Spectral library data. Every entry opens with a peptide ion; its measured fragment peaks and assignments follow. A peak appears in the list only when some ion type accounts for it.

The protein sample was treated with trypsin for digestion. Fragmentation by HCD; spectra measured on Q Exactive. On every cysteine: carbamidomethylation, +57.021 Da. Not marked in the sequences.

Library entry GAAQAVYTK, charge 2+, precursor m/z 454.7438
72.081 / 80% "Imm-V" | 74.060 / 33% "Imm-T" | 84.045 / 12% "Imm-Q-NH3" | 84.081 / 26% "Imm-K-NH3" | 101.071 / 89% "a2"
129.065 / 78% "b2" | 129.102 / 45% "y1-H2O" | 130.086 / 19% "y1-NH3" | 136.075 / 32% "Imm-Y" | 147.112 / 35% "y1"
200.102 / 73% "b3" | 248.159 / 26% "y2" | 271.140 / 14% "internal AAQ" | 346.190 / 11% "y6-H2O^2" | 370.205 / 10% "internal AQAV"
382.200 / 16% "y7-NH3^2" | 411.223 / 37% "y3" | 510.289 / 22% "y4" | 581.325 / 100% "y5" | 692.359 / 20% "y6-NH3"
709.384 / 24% "y6" | 780.422 / 26% "y7"
Confidence: 0.99